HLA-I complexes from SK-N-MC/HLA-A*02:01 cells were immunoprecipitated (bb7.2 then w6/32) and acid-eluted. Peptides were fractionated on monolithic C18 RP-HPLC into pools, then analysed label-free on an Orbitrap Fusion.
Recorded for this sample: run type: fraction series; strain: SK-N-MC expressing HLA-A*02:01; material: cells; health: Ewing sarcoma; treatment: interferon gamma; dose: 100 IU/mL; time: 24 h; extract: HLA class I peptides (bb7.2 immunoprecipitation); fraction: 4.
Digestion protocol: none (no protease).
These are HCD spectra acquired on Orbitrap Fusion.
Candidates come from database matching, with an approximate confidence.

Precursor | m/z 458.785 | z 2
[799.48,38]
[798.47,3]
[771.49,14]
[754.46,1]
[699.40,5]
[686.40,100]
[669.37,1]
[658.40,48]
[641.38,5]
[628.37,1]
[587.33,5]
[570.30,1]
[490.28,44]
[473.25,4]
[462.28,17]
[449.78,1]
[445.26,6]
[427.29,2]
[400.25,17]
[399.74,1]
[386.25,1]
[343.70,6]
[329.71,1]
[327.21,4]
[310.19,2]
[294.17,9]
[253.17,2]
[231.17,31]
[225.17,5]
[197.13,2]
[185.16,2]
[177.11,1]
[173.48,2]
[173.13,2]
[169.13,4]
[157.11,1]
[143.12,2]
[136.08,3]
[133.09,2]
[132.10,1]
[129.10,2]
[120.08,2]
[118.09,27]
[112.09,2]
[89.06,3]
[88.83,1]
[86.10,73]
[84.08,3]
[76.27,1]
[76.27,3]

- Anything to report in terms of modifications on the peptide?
  Modifications to report: none.

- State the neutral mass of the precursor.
  915.555 Da, which is the difference m/z − 1.00728 multiplied by 2.

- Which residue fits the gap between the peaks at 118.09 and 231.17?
  The step is 113.08; leucine or isoleucine (L/I) has residue mass 113.08 and matches it.

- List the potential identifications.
  RLGYPVLV [near certain]

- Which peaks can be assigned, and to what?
  y1 (118.09); y2 (231.17); y4 (427.29); b3 (327.21); b4 (490.28); b5 (587.33); b5(2+) (294.17); b6 (686.40); b6(2+) (343.70); b7 (799.48); b7(2+) (400.25); b2-NH3 (253.17); b3-NH3 (310.19); b4-NH3 (473.25); b5-NH3 (570.30); b6-NH3 (669.37); a4 (462.28); a6 (658.40); a7 (771.49); prec-H2O(2+) (449.78); int. PV-CO (169.13); int. PV (197.13); L/I immonium (86.10); R-NH3 immonium (112.09); Y immonium (136.08)

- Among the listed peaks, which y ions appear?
  y1, y2 and y4.

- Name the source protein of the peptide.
  Multifunctional protein CAD (CAD, P27708), residues 547 to 554.

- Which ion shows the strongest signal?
  It is b6 at m/z 686.40: the first 6 residues (RLGYPV), charge 1+.